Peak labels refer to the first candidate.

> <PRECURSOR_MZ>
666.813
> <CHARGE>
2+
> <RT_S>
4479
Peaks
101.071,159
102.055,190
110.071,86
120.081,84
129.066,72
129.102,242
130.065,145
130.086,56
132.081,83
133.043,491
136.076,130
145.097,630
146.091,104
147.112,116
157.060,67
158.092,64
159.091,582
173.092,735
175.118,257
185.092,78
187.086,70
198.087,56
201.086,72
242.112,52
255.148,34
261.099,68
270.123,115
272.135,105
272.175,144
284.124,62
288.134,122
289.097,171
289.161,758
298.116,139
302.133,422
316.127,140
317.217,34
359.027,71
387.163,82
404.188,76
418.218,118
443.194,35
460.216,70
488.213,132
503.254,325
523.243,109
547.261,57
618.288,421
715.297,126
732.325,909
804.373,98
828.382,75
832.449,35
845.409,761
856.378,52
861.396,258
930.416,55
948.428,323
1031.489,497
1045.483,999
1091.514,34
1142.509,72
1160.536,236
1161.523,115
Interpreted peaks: 175.12 y1 +R | 289.16 y2 +N | 404.19 y3 +D | 503.25 y4 +V | 618.29 y5 +D | 732.33 y6 +N | 845.41 y7 +I | 1031.49 y8 +W | 1160.54 y9 +E | 173.09 b2 +TA | 302.13 b3 +E | 488.21 b4 +W | 158.09 y1-NH3 | 272.14 y2-NH3 | 387.16 y3-NH3 | 715.30 y6-NH3 | 828.38 y7-NH3 | 1142.51 y9-H2O | 284.12 b3-H2O | 145.10 a2 | 460.22 a4 | 201.09 internal AE | 288.13 internal EW-CO | 298.12 internal EW-H2O | 316.13 internal EW | 102.06 imm E | 159.09 imm W
Suggested sequence: TAEWINDVDNR [confident]
Theoretical neutral mass: 1331.6106 Da; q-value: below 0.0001; Protein: Pyruvate kinase (MEDL_68275, A0A8S3VRA1); Organism: Mytilus edulis; Measured neutral mass: 1331.611 Da; Stretches of unproven order: T1-A2
Likely also present: AGC[Carbamidomethyl]PSGWAEGWR [z=2] - 129.07 b2 | 289.10 b3 | 418.22 y3 | 547.26 y4 | 804.37 y6 | 861.40 y7 | 948.43 y8 | 1045.48 y9

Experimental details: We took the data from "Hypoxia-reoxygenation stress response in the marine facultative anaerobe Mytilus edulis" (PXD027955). Taxon: Mytilus edulis. The sample: material: digestive gland mitochondria; extract: phosphoprotein enrichment; treatment: normoxic control. For digestion, trypsin was used. Instrument for these spectra: Q Exactive.